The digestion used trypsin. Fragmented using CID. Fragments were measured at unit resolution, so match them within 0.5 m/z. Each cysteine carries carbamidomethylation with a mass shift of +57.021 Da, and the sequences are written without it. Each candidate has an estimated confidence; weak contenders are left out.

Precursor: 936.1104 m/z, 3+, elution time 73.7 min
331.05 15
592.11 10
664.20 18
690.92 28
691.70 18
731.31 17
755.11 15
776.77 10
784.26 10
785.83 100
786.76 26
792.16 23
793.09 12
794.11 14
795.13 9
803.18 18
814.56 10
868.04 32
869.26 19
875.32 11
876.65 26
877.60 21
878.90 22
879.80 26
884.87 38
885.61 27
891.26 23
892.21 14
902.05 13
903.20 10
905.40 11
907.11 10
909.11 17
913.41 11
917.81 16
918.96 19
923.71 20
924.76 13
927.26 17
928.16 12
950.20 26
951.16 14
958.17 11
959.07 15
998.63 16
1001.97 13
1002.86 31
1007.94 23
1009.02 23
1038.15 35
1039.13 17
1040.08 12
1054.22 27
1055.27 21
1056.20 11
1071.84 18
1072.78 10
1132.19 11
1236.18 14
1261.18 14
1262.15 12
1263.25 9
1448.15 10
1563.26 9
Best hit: FSQM(ox)FHLMPTPQGSFYVQNDIFR - probable, 90%
Chemical formula: C129H184N32O35S2; Cleavages seen: 10 of 22; Measured neutral mass: 2805.309 Da
Peaks accounted for: y5 (664.20), b12^2 (731.31), y13^2 (785.83), y6 (792.16), y6+i (793.09), b6 (794.11), b6+i (795.13), b14^2 (803.18), b15-H2O^2 or b15-NH3^2 (868.04), b15^2 (876.65), y15^2 (884.87), y7 (891.26), y7+i (892.21), b7 (907.11), y16^2 (950.20), b16^2 (958.17), b17^2 (1007.94), b8 (1038.15), b8+i (1039.13), y8 (1054.22), y8+i (1055.27), b18^2 (1071.84), b10 (1236.18)